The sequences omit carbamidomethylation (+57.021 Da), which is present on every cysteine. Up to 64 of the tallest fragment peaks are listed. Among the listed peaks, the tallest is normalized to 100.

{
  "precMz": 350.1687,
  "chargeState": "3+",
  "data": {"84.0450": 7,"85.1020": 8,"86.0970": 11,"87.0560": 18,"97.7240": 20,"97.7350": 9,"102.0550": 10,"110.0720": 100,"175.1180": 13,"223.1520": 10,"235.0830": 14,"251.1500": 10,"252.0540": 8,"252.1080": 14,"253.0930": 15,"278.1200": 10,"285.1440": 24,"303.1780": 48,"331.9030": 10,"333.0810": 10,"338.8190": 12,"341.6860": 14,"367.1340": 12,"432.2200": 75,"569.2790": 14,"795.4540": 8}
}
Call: NHDLHEQR [confident, 99%]
Modifications: none | Molecular formula: C42H65N17O15 | Precursor error: -0.3 ppm | Share of listed intensity explained: 79% | Cleavages seen: 6 of 7 | Measured neutral mass: 1047.484 Da | Residues the ladder does not order: N1-H2
Annotation:
mz,ion
84.05,imm E-H2O
86.10,imm L/I
87.06,a1
102.06,imm E
110.07,imm H
175.12,y1
235.08,b2-NH3
251.15,internal LH
252.11,b2
253.09,internal HD
285.14,y4^2
303.18,y2
341.69,y5^2
367.13,b3
432.22,y3
569.28,y4

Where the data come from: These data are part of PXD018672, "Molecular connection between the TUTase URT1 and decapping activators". Sampled organism(s): Arabidopsis thaliana. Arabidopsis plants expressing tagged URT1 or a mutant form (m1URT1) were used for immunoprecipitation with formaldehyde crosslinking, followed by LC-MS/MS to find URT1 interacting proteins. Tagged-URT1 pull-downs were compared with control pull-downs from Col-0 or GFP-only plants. The digesting enzyme was trypsin.